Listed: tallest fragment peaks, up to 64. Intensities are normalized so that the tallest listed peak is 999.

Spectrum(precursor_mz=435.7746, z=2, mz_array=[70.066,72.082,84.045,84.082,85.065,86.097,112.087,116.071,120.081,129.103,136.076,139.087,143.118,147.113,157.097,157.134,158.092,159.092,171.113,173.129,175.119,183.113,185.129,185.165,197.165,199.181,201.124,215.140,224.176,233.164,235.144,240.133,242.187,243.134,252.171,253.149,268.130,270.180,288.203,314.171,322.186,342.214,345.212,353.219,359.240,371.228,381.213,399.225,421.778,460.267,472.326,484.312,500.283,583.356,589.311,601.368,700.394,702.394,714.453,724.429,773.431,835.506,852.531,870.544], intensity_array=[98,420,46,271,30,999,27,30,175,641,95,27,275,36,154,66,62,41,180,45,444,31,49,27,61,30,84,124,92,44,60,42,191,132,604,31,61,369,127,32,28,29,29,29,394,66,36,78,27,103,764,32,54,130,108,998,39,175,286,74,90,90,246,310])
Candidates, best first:
1. (+27.99)-KLELALR (highly likely, 85%)
Modifications: formylation on the N-terminus
Calculated monoisotopic mass: 869.5335 Da
Error: +1.4 ppm
Intensity explained: 69%
Bond coverage: 6 of 6
Source protein: Uncharacterized protein (SMACR_01282, A0A8S8ZXI4)
Precursor neutral mass: 869.535 Da
Labelled peaks: {"y1": 175.12, "y2": 288.20, "y3": 359.24, "y4": 472.33, "y5": 601.37, "y6": 714.45, "b1": 157.10, "b2": 270.18, "b3": 399.23, "y1-NH3": 158.09, "y3-NH3": 342.21, "b2-H2O": 252.17, "b3-H2O": 381.21, "a1": 129.10, "a2": 242.19, "a3": 371.23, "parent": 870.54, "internal LA-CO": 157.13, "internal LA": 185.13, "internal LE-CO": 215.14, "internal LE": 243.13, "internal ELA": 314.17, "imm. E-H2O": 84.05, "imm. K-NH3": 84.08, "imm. L/I": 86.10, "imm. R-NH3": 112.09}

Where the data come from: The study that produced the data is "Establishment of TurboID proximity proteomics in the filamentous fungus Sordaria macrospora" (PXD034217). Origin (species): Sordaria macrospora. Sample details: material: mycelium; medium: Sordaria Westergaard's medium with 50 nM biotin and 40 mg/L arginine; time: 4 days growth; treatment: biotin boost 10 µM, 30 min; extract: biotin affinity purification (Strep-Tactin). The proteins had been digested by trypsin. Spectra from Q Exactive HF. These are deconvoluted peaks, so an ion of higher charge, the precursor included, can appear at its 1+ m/z.